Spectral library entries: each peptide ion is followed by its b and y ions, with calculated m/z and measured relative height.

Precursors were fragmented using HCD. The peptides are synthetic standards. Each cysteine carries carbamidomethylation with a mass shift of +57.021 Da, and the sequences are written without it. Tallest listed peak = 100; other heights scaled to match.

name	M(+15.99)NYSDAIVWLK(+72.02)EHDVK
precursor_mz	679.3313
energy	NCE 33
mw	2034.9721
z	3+
#m/z	intensità	assegnazione
147.1128	23.5	y1
246.1812	41.7	y2
262.0856	39.7	b2
361.2082	11.4	y3
414.2165	3.8	y6 2+
425.1489	19.2	b3
470.7585	8.6	y7 2+
498.2671	35.9	y4
512.1810	3.0	b4
563.7982	16.5	y8 2+
613.3324	10.8	y9 2+
627.2079	6.5	b5
627.3097	32.3	y5
669.8745	5.9	y10 2+
698.2450	20.4	b6
705.3930	2.1	y11 2+
762.9065	5.0	y12 2+
806.4225	10.5	y13 2+
811.3291	10.4	b7
827.4258	79.9	y6
887.9542	3.7	y14 2+
910.3975	6.3	b8
940.5098	72.9	y7
1096.4768	1.6	b9
1126.5891	100.0	y8
1225.6576	49.7	y9
1338.7416	6.0	y10
1409.7787	2.4	y11
1611.8376	1.8	y13

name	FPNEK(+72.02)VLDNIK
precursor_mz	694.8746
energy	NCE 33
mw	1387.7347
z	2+
#m/z	intensità	assegnazione
147.1128	64.7	y1
245.1284	24.7	b2
260.1969	22.8	y2
359.1714	8.3	b3
374.2398	35.9	y3
488.2140	15.2	b4
489.2667	34.3	y4
602.3508	52.3	y5
621.3405	100.0	y10 2+
688.3301	20.4	b5
701.4192	60.5	y6
787.3985	16.0	b6
900.4825	10.3	b7
901.5353	45.1	y7
1015.5095	13.1	b8
1030.5779	33.8	y8
1129.5524	12.5	b9
1144.6208	69.9	y9
1241.6736	11.6	y10

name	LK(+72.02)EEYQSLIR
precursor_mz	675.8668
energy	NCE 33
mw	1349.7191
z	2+
#m/z	intensità	assegnazione
175.1190	14.1	y1
288.2030	6.2	y2
314.2074	22.8	b2
401.2871	2.1	y3
443.2500	4.4	b3
488.3191	8.6	y4
616.3777	9.1	y5
619.3248	2.7	y9 2+
779.4410	20.5	y6
908.4836	31.0	y7
1037.5262	100.0	y8
1063.5306	2.2	b8
1237.6423	6.1	y9

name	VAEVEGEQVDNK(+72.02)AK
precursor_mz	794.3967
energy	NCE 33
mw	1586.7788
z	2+
#m/z	intensità	assegnazione
147.1128	9.3	y1
171.1128	67.3	b2
218.1499	10.4	y2
300.1554	100.0	b3
399.2238	14.9	b4
418.2660	16.5	y3
437.7351	1.9	y7 2+
528.2664	3.6	b5
532.3090	32.0	y4
585.2878	3.7	b6
595.2884	2.9	y10 2+
647.3359	46.9	y5
714.3304	2.5	b7
746.4043	30.4	y6
842.3890	4.7	b8
874.4629	26.2	y7
1003.5055	18.2	y8
1060.5270	96.2	y9
1189.5696	78.5	y10
1288.6379	26.7	y11
1417.6805	9.1	y12
1488.7177	4.6	y13

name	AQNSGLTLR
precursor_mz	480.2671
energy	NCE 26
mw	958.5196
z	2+
#m/z	intensità	assegnazione
175.1190	3.0	y1
200.1030	53.0	b2
288.2030	3.0	y2
314.1459	6.0	b3
380.7192	1.0	y7 2+
389.2507	10.0	y3
401.1779	3.0	b4
444.7485	7.0	y8 2+
502.3347	4.0	y4
559.3562	20.0	y5
646.3882	23.0	y6
760.4312	100.0	y7

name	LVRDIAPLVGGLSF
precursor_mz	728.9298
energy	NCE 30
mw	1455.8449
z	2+
#m/z	intensità	assegnazione
166.0863	25.0	y1
213.1598	2.0	b2
253.1183	88.0	y2
366.2024	5.0	y3
369.2609	2.0	b3
383.2345	37.0	b7 2+
439.7766	21.0	b8 2+
480.2453	9.0	y5
484.2878	7.0	b4
489.3108	27.0	b9 2+
517.8215	35.0	b10 2+
546.3322	37.0	b11 2+
579.3137	8.0	y6
597.3719	15.0	b5
602.8743	3.0	b12 2+
646.3903	9.0	b13 2+
668.4090	76.0	b6
765.4617	5.0	b7
789.4505	24.0	y8
860.4876	3.0	y9
878.5458	68.0	b8
977.6143	83.0	b9
1034.6357	25.0	b10
1091.6571	100.0	b11
1204.7412	36.0	b12
1291.7732	3.0	b13

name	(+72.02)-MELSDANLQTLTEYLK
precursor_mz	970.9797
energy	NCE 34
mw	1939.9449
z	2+
#m/z	intensità	assegnazione
147.1128	100.0	y1
260.1969	39.8	y2
423.2602	25.6	y3
552.3028	13.0	y4
653.3505	40.6	y5
766.4345	21.9	y6
867.4822	26.9	y7
995.5408	26.4	y8
1108.6249	13.5	y9
1222.6677	33.9	y10
1293.7048	13.4	y11
1408.7318	13.6	y12
1495.7639	40.3	y13
1518.6992	11.4	b13

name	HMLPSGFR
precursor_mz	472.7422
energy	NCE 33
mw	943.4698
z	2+
#m/z	intensità	assegnazione
175.1190	27.3	y1
269.1067	72.2	b2
282.1505	3.4	y5 2+
312.1521	1.2	b6 2+
379.2088	2.1	y3
382.1907	10.5	b3
466.2408	5.5	y4
563.2936	97.0	y5
676.3777	100.0	y6
807.4182	90.7	y7

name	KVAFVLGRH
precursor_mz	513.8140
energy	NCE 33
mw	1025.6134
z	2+
#m/z	intensità	assegnazione
156.0768	100.0	y1
228.1707	6.0	b2
299.2078	4.0	b3
364.7137	1.0	y6 2+
369.1993	8.0	y3
400.2323	2.0	y7 2+
446.2762	2.0	b4
482.2834	14.0	y4
545.3446	1.0	b5
581.3518	15.0	y5
728.4202	17.0	y6
799.4573	52.0	y7
871.5512	1.0	b8
898.5258	15.0	y8

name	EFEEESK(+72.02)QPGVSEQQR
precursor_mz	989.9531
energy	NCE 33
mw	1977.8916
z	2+
#m/z	intensità	assegnazione
175.1190	7.8	y1
277.1183	6.5	b2
303.1775	2.2	y2
406.1609	5.0	b3
431.2361	2.8	y3
535.2035	4.8	b4
647.3107	20.0	y5
664.2460	3.6	b5
751.2781	2.0	b6
803.4006	4.6	y7
900.4534	100.0	y8
1028.5120	20.0	y9
1228.6281	7.5	y10
1315.6600	13.8	y11
1444.7026	4.3	y12